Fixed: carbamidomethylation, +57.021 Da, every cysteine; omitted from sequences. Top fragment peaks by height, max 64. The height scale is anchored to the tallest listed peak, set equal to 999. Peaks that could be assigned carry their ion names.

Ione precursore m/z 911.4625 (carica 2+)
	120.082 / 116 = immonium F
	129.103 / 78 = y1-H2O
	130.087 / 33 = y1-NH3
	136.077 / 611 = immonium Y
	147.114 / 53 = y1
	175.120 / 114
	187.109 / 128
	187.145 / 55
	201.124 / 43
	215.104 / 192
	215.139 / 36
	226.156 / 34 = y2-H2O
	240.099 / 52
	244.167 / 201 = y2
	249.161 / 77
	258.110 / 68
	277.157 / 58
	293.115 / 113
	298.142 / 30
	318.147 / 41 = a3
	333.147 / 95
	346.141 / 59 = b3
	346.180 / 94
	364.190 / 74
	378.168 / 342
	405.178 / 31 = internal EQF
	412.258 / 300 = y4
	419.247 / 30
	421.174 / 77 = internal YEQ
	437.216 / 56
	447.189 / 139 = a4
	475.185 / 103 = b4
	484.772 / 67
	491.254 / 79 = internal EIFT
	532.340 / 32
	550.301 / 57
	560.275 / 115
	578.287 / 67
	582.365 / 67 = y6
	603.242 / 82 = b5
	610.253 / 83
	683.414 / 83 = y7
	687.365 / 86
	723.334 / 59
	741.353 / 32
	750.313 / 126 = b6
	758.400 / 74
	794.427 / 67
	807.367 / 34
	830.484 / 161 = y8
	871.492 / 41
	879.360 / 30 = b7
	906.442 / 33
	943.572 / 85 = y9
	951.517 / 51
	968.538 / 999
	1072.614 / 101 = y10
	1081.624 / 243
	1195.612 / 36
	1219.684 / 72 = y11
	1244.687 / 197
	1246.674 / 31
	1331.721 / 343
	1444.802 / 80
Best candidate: [Gln->pyro-Glu]-QAYEQFEIFTGLPAPK
Match probability: 0.99
PTMs: cyclisation to pyroglutamate on the N-terminus
Monoisotopic mass: 1820.8985 Da
Cleavages seen: 11 of 15
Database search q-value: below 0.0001
Observed mass: 1820.910 Da

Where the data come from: In terms of species, the sample is from Arabidopsis thaliana. Experimental condition: strain: Col-0; genotype: wild type; material: seedlings (cotyledons); treatment: lincomycin; time: 6 days after sowing; extract: soluble protein fraction. For digestion, trypsin was used. What were the spectra measured on? Q Exactive.